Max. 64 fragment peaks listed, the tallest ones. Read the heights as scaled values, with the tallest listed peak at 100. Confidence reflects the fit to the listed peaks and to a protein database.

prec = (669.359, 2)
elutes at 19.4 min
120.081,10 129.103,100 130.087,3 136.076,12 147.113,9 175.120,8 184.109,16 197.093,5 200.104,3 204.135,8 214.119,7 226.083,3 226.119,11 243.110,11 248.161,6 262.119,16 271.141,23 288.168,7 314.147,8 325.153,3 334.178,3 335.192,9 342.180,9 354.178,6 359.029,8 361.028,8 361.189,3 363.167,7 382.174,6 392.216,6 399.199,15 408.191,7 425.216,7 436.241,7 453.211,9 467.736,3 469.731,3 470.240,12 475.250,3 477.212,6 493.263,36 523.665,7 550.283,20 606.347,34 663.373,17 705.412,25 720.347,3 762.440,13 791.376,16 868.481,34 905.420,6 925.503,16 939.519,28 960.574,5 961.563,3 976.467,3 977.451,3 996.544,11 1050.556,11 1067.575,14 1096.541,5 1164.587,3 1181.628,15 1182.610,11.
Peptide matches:
1) [+57.0215]-VNQAYVIGTSTK (80%)
Observed mass: 1336.703 Da
Fragment matches: y1 147.113, y2 248.161, y3 335.192, y4 436.241, y5 493.263, y6 606.347, y7 705.412, y8 868.481, y9 939.519, y10 1067.575, y11 1181.628, b2 271.141, b3 399.199, b4 470.240, y1-NH3 130.087, y5-H2O 475.250, y10-NH3 1050.556, y11-NH3 1164.587, b3-NH3 382.174, b4-NH3 453.211, a1 129.103, int(QA) 200.104, int(NQ) 243.110, int(NQA) 314.147, int(AYV) 334.178, int(QAY) 363.167, int(NQAY) 477.212, Y immonium 136.076

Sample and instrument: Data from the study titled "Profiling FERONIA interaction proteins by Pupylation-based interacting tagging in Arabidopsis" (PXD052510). The sample was obtained from Arabidopsis thaliana. The enzyme used for digestion was trypsin. Instrument and fragmentation method: Orbitrap Fusion Lumos, HCD.